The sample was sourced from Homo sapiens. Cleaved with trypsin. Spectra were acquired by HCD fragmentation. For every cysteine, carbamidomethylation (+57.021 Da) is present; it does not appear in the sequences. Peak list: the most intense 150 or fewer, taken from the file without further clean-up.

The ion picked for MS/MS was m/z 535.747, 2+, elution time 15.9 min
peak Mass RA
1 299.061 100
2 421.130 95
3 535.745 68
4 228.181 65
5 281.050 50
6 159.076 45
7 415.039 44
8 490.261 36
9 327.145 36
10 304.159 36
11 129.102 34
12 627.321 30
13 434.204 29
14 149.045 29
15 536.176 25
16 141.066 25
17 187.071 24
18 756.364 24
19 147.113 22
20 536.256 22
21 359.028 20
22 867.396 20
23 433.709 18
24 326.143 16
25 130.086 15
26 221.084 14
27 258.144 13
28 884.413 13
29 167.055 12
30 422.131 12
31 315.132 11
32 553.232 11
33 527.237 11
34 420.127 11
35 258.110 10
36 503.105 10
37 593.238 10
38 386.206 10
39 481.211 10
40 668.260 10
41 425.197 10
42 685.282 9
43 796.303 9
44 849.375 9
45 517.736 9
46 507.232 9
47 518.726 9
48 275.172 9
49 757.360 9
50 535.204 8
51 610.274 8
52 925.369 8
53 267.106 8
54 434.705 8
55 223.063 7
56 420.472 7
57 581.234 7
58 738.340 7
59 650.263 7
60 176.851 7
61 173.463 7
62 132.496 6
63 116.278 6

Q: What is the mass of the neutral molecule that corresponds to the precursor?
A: The value is 1069.479 Da, the product of (m/z − 1.00728) and 2.

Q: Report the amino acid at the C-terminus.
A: Residue: lysine (K).

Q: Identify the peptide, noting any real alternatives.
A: GEQEHSQQK - 0.99

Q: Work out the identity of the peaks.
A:
147.11: y1
275.17: y2
490.26: y4
627.32: y5
756.36: y6
884.41: y7
507.23: y8²⁺
187.07: b2
315.13: b3
581.23: b5
668.26: b6
129.10: y1-H2O
130.09: y1-NH3
258.14: y2-NH3
386.21: y3-NH3
867.40: y7-NH3
433.71: y7-H2O²⁺
434.20: y7-NH3²⁺
159.08: a2
553.23: a5
527.24: precursor-NH3²⁺
535.75: precursor²⁺
434.71: y7-NH3²⁺ 13C

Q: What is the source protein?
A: Chromogranin-A (CHGA, P10645), residues 295 to 303.

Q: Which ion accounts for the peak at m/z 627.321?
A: At m/z 627.321 the ion is y5, which denotes the last 5 residues (HSQQK), charge 1+.

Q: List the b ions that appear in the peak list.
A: b2, b3, b5 and b6.